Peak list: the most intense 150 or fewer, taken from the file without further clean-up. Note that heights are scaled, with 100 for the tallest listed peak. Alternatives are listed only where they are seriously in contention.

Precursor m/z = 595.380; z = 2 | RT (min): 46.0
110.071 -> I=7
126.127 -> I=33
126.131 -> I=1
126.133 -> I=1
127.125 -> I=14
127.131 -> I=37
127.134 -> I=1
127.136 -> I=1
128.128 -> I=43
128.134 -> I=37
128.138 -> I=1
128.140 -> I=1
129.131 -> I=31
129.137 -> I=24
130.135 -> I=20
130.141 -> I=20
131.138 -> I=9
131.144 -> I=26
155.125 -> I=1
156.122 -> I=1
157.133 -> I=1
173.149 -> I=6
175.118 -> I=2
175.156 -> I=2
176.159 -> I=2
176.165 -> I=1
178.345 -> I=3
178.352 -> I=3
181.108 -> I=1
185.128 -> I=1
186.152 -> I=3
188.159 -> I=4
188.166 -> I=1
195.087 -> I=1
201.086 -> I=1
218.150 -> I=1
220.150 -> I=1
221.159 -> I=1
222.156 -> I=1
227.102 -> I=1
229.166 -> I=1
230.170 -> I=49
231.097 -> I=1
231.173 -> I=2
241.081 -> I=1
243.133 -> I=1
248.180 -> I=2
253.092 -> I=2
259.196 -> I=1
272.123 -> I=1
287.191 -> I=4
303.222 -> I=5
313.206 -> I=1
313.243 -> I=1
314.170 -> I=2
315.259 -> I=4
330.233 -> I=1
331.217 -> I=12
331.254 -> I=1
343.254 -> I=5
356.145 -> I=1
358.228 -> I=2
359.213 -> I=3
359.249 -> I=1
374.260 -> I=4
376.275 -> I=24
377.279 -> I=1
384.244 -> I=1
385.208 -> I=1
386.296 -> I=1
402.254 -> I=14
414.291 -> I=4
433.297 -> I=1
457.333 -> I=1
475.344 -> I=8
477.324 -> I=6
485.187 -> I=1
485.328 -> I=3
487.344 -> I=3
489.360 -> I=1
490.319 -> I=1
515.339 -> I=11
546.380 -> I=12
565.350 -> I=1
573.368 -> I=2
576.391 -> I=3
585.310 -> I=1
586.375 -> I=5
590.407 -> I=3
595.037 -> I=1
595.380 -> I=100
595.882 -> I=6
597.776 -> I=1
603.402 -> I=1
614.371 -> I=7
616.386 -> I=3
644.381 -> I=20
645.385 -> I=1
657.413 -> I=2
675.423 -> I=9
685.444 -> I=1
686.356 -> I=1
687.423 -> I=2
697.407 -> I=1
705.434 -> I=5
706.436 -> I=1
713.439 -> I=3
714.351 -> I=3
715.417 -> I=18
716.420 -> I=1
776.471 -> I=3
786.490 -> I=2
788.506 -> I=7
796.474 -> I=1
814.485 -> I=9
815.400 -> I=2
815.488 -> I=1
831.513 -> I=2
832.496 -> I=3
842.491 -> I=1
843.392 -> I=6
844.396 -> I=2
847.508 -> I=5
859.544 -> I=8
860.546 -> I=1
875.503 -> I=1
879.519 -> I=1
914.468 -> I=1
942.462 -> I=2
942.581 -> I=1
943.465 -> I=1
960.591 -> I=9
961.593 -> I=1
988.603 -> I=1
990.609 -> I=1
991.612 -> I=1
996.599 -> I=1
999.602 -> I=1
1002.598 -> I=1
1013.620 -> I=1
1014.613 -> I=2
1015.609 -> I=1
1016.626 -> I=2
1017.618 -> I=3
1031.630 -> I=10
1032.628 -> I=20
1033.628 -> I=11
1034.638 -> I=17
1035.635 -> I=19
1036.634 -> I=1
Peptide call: [TMT6plex]-TALEAVK[TMT6plex]
Reliability: 98%
Modifications: a TMT 6/10/11-plex tag on the N-terminus and a TMT 6/10/11-plex tag on K7; Molecular formula: C48[13C]8H98N10[15N]2O15; Share of listed intensity explained: 72%; Bond coverage: 6 of 6; Organism: Homo sapiens; Measured neutral mass: 1188.745 Da; Order not shown by the fragments: none
Identified fragments:
- reporter ion, 126.127
- reporter ion, 126.131
- reporter ion, 126.133
- reporter ion, 127.125
- reporter ion, 127.131
- reporter ion, 127.134
- reporter ion, 127.136
- reporter ion, 128.128
- reporter ion, 128.134
- reporter ion, 128.138
- reporter ion, 128.140
- reporter ion, 129.131
- reporter ion, 129.137
- reporter ion, 130.135
- reporter ion, 130.141
- reporter ion, 131.138
- reporter ion, 131.144
- tag ion, 230.170
- tag ion iso1, 231.173
- a1+, 303.222
- internal ALE, 314.170
- b1+, 331.217
- y1-NH3+, 359.249
- a2+, 374.260
- y1+, 376.275
- y1+ iso1, 377.279
- b2-H2O+, 384.244
- internal ALEA, 385.208
- b2+, 402.254
- y2-H2O+, 457.333
- y2+, 475.344
- a3+, 487.344
- b3+, 515.339
- y3+, 546.380
- precursor-H2O++, 586.375
- precursor++, 595.380
- precursor++ iso1, 595.882
- a4+, 616.386
- b4+, 644.381
- b4+ iso1, 645.385
- y4-H2O+, 657.413
- y4+, 675.423
- a5+, 687.423
- b5-H2O+, 697.407
- b5+, 715.417
- b5+ iso1, 716.420
- a6+, 786.490
- y5+, 788.506
- b6-H2O+, 796.474
- b6+, 814.485
- b6+ iso1, 815.488
- y6+, 859.544
- y6+ iso1, 860.546

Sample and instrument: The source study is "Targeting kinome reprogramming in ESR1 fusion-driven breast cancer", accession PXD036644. Organisms in this study: Homo sapiens and Mus musculus. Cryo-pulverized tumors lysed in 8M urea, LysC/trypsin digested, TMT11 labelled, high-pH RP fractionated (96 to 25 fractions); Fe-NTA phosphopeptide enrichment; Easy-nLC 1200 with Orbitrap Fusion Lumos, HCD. Recorded for this sample: material: patient-derived xenograft tumor; clinical group: ER-positive breast cancer; fraction: 04. Proteins were proteolysed with trypsin. MS2 fragmentation method: HCD.